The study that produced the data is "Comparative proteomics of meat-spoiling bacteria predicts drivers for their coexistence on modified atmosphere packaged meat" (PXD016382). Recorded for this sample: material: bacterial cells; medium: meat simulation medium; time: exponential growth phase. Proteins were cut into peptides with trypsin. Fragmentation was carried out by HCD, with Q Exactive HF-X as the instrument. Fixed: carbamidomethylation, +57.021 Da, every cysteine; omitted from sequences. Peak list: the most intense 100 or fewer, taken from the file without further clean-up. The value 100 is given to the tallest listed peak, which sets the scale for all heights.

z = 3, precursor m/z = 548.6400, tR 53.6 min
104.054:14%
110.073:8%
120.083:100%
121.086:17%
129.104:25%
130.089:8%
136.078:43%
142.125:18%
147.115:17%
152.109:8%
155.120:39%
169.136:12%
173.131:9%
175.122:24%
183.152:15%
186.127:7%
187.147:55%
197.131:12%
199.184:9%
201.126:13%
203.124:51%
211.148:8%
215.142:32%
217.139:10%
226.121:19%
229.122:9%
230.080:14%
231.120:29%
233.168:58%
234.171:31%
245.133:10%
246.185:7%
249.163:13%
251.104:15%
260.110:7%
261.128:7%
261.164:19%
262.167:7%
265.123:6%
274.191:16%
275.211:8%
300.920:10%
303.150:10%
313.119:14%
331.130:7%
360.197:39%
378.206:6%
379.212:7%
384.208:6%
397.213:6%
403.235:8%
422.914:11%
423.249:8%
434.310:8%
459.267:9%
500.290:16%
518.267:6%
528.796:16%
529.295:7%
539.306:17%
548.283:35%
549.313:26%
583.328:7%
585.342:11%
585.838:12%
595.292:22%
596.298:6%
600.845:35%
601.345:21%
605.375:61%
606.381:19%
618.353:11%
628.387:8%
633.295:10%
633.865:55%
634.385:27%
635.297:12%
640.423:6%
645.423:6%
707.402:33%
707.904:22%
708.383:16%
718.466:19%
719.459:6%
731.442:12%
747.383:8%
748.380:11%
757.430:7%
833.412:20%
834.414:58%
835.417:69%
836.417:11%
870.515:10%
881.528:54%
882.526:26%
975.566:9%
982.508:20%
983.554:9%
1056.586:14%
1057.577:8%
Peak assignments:
y1 +R: 175.12
y2 +V: 274.19
y3 +E: 403.24
y4 +P: 500.29
y5 +K: 628.39
y6 +E: 757.43
y7 +I: 870.52
y9 +GE: 1056.59
y9++: 528.80
y10++ +L: 585.34
y11++ +P: 633.87
y11+++: 422.91
y12++ +F: 707.40
b2 +VM: 231.12
a2: 203.12
int PLGE: 397.21
imm(M): 104.05
imm(F): 120.08
imm(F) iso1: 121.09
y11+++ iso1: 423.25
y9++ iso1: 529.30
y10++ iso1: 585.84
y12++ iso1: 707.90
Suggested sequence: VMFPLGEIEKPEVR (confidence 0.99)
Modifications: none | Precursor mass error: +13.9 ppm | Bond coverage: 11 of 13 | From protein: tRNA-specific 2-thiouridylase MnmA (mnmA, A0A1D2KJ03) | Protein positions: 169-182 | Species: Brochothrix thermosphacta | Order taken from the database: V1-M2, G6-E7